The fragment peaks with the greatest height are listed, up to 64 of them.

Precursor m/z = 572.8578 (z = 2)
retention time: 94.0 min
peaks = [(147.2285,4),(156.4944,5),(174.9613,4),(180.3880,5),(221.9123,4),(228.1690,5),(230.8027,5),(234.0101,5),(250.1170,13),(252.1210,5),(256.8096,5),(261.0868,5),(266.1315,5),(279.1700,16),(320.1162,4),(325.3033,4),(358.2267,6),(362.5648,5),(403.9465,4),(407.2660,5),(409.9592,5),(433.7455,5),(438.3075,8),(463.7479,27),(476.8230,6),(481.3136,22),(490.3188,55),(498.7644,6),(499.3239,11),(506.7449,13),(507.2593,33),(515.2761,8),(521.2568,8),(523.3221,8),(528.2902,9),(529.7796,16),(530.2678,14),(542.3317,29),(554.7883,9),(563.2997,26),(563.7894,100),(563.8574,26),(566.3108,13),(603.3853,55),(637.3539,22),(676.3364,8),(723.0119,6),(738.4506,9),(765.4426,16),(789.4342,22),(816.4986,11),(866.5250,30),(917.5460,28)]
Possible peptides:
1) VKTNVPVKLF (99%)
PTMs: none
Chemical formula: C55H93N13O13
Cleavages seen: 7 of 9
Protein match: RNA-binding protein Raly (RALY, Q9UKM9)
Residues: 158-167
Observed mass: 1143.701 Da
What each peak is: 228.1690 [b(2)], 279.1700 [y(2)], 407.2660 [y(3)], 438.3075 [internal-PVKL], 481.3136 [b(9)-H2O++], 490.3188 [b(9)++], 523.3221 [y(9)++], 542.3317 [b(5)], 563.8574 [precursor-H2O++], 603.3853 [y(5)], 738.4506 [b(7)], 816.4986 [y(7)], 917.5460 [y(8)]

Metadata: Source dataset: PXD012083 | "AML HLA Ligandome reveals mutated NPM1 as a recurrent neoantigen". Derived from Homo sapiens. The sample: material: peripheral blood mononuclear cells; clinical group: acute myeloid leukemia; extract: HLA-bound peptides (immunoprecipitation). There was no protease digestion in this experiment. Fragmentation type: CID.